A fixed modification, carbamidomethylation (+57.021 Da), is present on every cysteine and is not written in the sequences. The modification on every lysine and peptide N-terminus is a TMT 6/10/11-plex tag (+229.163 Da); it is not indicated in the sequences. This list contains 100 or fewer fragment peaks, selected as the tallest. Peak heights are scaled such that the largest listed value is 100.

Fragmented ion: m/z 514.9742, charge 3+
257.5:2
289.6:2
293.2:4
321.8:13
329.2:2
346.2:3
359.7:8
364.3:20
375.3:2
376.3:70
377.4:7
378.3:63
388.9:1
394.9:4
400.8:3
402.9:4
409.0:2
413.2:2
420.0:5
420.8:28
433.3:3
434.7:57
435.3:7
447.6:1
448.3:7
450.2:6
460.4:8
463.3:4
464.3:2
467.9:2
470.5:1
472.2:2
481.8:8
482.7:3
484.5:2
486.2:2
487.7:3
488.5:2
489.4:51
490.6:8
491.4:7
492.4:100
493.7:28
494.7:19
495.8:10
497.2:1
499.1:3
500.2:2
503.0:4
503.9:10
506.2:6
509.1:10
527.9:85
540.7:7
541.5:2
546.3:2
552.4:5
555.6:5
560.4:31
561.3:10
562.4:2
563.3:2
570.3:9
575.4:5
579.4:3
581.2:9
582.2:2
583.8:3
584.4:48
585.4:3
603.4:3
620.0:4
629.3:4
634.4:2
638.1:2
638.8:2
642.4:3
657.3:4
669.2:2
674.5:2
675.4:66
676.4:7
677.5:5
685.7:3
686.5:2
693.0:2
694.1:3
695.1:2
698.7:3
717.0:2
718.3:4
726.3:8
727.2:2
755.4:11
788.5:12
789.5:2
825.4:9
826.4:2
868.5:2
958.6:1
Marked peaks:
ion	m/z
y1	376.3
y2	489.4
y3	560.4
y4	675.4
y5	788.5
y5(2+)	394.9
y7	958.6
b4	642.4
b4(2+)	321.8
b5	755.4
b5(2+)	378.3
b6	868.5
b6(2+)	434.7
b7(2+)	492.4
b8(2+)	527.9
prec-H2O(3+)	509.1
y3 M+1	561.3
y4 M+1	676.4
y5 M+1	789.5
Peptide: M(ox)HAGLIDAIK (confidence 99%)
Modified residues: oxidation on M1
Theoretical neutral mass: 1541.9005 Da
Mass error: +0.2 ppm
Backbone bonds with an ion: 7 of 9
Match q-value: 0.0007
Protein: Torsin-1A (TOR1A, O14656)
Species: Homo sapiens
Precursor neutral mass: 1541.901 Da

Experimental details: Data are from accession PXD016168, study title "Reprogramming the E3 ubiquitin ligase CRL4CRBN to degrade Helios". Material from Homo sapiens was analysed. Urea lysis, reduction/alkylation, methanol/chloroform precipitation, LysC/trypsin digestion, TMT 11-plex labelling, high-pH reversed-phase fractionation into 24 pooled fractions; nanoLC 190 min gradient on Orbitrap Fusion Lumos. Experimental condition: run type: fraction series; strain: Jurkat; material: cells; health: T-cell acute lymphoblastic leukemia cell line; time: 4 hours; tmt channels: vehicle (DMSO) x3, ALV1 1 µM, ALV2 1 µM; fraction: 6. Proteolysis: trypsin. Fragment spectra were generated by CID and measured on Orbitrap Fusion Lumos. Fragment tolerance: 0.5 m/z.